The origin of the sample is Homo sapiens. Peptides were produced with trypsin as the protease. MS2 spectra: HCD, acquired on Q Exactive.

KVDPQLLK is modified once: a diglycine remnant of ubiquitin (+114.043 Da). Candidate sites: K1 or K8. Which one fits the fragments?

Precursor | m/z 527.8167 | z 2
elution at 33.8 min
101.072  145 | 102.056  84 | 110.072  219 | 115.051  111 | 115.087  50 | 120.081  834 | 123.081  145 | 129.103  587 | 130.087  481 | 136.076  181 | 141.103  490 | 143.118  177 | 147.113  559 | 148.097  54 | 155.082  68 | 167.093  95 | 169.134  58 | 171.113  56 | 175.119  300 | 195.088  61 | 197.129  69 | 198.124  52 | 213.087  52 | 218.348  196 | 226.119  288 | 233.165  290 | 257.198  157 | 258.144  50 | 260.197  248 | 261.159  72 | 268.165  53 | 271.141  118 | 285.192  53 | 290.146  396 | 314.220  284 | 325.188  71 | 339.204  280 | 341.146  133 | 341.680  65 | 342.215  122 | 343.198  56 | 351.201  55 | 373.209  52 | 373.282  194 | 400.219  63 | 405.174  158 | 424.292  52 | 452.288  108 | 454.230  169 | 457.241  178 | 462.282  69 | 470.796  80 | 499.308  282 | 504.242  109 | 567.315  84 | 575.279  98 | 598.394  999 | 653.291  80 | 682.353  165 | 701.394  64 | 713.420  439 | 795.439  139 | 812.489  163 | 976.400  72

Site assignment: K1 (K[GG]VDPQLLK). The signal assigned to y1 at 147.113, y5 at 598.394 and y6 at 713.420 is compatible with K1 and not with K8.

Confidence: firm, 99%
Peak identities: 101.072 -> Imm-Q | 129.103 -> y1-H2O | 130.087 -> y1-NH3 | 147.113 -> y1 | 260.197 -> y2 | 314.220 -> a2 | 325.188 -> b2-NH3 | 339.204 -> PQL internal | 341.146 -> DPQ internal | 341.680 -> b5++ | 342.215 -> b2 | 373.282 -> y3 | 452.288 -> PQLL internal | 454.230 -> DPQL internal | 457.241 -> b3 | 598.394 -> y5 | 682.353 -> b5 | 713.420 -> y6 | 795.439 -> b6 | 812.489 -> y7